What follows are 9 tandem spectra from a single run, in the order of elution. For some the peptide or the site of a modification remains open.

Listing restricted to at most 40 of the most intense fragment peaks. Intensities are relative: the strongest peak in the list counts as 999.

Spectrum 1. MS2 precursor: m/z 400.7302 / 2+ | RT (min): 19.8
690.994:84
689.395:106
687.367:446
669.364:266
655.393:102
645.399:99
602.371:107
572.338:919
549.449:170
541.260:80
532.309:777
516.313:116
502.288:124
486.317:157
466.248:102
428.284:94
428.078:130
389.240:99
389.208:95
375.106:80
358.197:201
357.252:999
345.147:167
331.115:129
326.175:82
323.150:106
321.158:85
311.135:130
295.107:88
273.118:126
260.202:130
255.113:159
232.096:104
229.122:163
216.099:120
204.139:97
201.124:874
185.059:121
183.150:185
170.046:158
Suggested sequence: LDSGAPIK
Certainty: high, 95%
Elemental formula: C35H61N9O12 | Calculated mass: 799.4440 Da | Error: +2.3 ppm
Peak identities: a2 = 201.124 | internal SGA = 216.099 | b2 = 229.122 | y2 = 260.202 | y3 = 357.252 | y4 = 428.284 | b6 = 541.260 | y6 = 572.338 | y7-H2O = 669.364 | y7 = 687.367

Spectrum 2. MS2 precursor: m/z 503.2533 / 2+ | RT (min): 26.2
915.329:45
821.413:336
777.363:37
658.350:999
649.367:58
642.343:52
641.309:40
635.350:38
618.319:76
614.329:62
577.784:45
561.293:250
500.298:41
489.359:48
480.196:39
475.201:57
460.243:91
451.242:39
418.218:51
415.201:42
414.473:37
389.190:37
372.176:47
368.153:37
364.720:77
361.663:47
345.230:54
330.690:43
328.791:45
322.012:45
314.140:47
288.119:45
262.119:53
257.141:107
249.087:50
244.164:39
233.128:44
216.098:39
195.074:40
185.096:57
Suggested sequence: SPYPTDVAR
Certainty: very high, 99%
Elemental formula: C44H68N12O15 | Calculated mass: 1004.4927 Da | Error: -0.7 ppm
Peak identities: b2 = 185.096 | y3 = 345.230 | y4 = 460.243 | y5 = 561.293 | y6 = 658.350 | y7 = 821.413

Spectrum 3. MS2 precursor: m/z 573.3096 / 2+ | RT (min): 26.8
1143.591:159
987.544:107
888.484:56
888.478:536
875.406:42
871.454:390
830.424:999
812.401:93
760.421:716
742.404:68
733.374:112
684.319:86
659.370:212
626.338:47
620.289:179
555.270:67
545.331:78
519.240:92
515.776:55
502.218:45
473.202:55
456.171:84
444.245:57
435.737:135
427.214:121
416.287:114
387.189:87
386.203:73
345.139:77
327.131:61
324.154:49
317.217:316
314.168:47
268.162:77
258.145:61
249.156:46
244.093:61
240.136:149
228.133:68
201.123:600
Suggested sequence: ASVQTNEVGLK
Certainty: very high, 99%
Elemental formula: C48H84N14O18 | Calculated mass: 1144.6088 Da | Error: -3.6 ppm
Peak identities: internal VQ = 228.133 | b3-H2O = 240.136 | internal NE = 244.093 | b3 = 258.145 | y3 = 317.217 | internal TNE-H2O = 327.131 | internal TNE = 345.139 | b4 = 386.203 | y4 = 416.287 | y8-H2O++ = 435.737 | internal QTNE = 473.202 | y5 = 545.331 | y6 = 659.370 | y7-H2O = 742.404 | y7 = 760.421 | y8-NH3 = 871.454 | y8 = 888.478 | y9 = 987.544

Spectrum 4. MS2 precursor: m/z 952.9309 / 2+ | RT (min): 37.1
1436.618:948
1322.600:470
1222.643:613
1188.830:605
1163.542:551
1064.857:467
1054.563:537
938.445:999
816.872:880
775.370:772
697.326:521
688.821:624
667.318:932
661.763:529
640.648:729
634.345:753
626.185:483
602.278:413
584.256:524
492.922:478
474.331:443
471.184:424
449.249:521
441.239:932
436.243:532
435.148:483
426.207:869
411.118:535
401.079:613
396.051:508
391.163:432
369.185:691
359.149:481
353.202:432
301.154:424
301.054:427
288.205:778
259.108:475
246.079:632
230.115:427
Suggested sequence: ASGGPVDTGPEYQQEVDR
Certainty: low, 60%
Peak identities: b7 = 584.256 | y10-NH3++ = 602.278 | b8-H2O = 667.318 | y14++ = 816.872 | y9 = 1163.542 | y12 = 1436.618

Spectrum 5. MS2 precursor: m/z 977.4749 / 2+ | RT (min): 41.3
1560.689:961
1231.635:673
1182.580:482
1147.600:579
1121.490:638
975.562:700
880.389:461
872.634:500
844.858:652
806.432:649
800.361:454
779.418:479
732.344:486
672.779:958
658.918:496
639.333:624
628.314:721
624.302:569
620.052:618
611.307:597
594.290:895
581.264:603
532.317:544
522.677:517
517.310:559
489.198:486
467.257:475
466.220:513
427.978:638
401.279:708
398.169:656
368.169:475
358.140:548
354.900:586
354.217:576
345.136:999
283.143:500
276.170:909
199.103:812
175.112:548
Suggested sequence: PAPEAAGESQQQLEIETR
Certainty: low, 55%
Peak identities: y2 = 276.170 | b5 = 466.220 | b7 = 594.290 | y10 = 1231.635

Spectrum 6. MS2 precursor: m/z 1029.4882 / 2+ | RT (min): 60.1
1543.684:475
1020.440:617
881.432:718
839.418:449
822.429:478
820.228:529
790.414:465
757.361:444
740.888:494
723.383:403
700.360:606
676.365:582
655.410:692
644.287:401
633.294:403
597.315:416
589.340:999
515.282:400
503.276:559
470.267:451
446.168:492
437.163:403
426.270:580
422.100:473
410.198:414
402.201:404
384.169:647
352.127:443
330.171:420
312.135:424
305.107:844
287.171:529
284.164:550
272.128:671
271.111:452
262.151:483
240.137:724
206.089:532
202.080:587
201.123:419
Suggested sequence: SGGLSIGQAGEFDYSGSQAVK
Certainty: high, 85%
Elemental formula: C88H136N24O33 | Calculated mass: 2056.9702 Da | Error: -4.0 ppm
Peak identities: b3 = 202.080 | b5 = 402.201 | b6 = 515.282 | y6 = 589.340 | y12++ = 644.287 | y7 = 676.365 | b8 = 700.360 | y8 = 839.418 | y15 = 1543.684

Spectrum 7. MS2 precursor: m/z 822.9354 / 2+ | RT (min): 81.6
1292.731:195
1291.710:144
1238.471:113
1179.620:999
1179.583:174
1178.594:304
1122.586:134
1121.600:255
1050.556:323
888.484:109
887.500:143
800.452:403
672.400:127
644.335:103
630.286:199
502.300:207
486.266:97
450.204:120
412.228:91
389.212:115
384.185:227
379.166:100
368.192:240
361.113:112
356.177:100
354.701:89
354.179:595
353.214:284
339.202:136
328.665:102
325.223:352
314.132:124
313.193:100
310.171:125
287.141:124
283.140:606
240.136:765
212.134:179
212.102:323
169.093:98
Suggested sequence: (carb)-APAAIGAYSQAVLVDR
Certainty: high, 85%
Elemental formula: C72H117N21O23 | Calculated mass: 1643.8631 Da | Error: -4.2 ppm
Peak identities: b2 = 212.102 | internal PAA = 240.136 | b3 = 283.140 | b4 = 354.179 | y3 = 389.212 | y4 = 502.300 | y6 = 672.400 | y7 = 800.452 | y8 = 887.500 | y9 = 1050.556 | y10 = 1121.600 | y11 = 1178.594 | y12 = 1291.710

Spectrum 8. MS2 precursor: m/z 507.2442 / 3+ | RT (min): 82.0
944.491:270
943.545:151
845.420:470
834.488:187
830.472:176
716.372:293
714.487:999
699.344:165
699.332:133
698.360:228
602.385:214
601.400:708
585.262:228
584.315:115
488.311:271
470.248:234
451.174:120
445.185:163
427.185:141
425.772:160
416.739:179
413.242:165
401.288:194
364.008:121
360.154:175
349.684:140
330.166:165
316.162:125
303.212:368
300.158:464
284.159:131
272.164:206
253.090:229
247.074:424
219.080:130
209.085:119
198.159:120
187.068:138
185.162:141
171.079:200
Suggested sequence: DTLDMVFLDHWK
Certainty: very high, 99%
Elemental formula: C70H102N16O20S | Calculated mass: 1518.7177 Da | Error: -4.6 ppm
Peak identities: y2-NH3 = 316.162 | b3 = 330.166 | y5++ = 349.684 | internal LDM = 360.154 | b4-H2O = 427.185 | b4 = 445.185 | y3 = 470.248 | b10-H2O++ = 585.262 | y5 = 698.360 | y6 = 845.420 | y7 = 944.491

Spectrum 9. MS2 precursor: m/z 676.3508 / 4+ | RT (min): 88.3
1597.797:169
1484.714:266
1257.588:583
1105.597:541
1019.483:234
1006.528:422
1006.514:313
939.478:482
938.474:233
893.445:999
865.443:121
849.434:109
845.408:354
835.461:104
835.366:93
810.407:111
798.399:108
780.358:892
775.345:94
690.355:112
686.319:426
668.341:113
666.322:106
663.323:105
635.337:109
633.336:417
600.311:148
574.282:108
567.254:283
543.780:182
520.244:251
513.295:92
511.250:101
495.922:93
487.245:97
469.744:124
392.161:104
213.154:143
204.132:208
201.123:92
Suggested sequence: DHGGSIVNIIVLLNN(deam)GFPTAAHSGAAR
Certainty: moderate, 80%
Not ruled out: DHGGSIVNIIVLLN(deam)NGFPTAAHSGAAR [very low, 5%]
The fragments leave the site open.
Peak identities for the leading candidate: internal SI = 201.123 | y10++ = 469.744 | b6 = 567.254 | b7 = 666.322 | y14++ = 686.319 | b8 = 780.358 | a9 = 865.443 | b9 = 893.445 | y10 = 938.474 | b10 = 1006.528 | b11 = 1105.597 | y13 = 1257.588 | y15 = 1484.714 | y16 = 1597.797

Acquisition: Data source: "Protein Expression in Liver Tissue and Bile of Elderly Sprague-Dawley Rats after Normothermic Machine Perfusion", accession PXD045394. Sample organism: Rattus norvegicus. The study asks how donor age affects liver graft quality during normothermic ex vivo machine perfusion. Livers from 3- and 12-month-old rats were either perfused for 6 hours at 37 °C or kept in static cold storage as reference (6 per group). Liver tissue and bile after perfusion were analysed by label-free proteomics. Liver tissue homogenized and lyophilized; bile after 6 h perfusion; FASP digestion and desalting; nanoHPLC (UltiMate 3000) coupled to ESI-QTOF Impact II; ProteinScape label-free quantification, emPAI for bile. Sample details: strain: Sprague-Dawley; material: liver tissue. Digestion of the proteins employed trypsin. Spectra from impact II.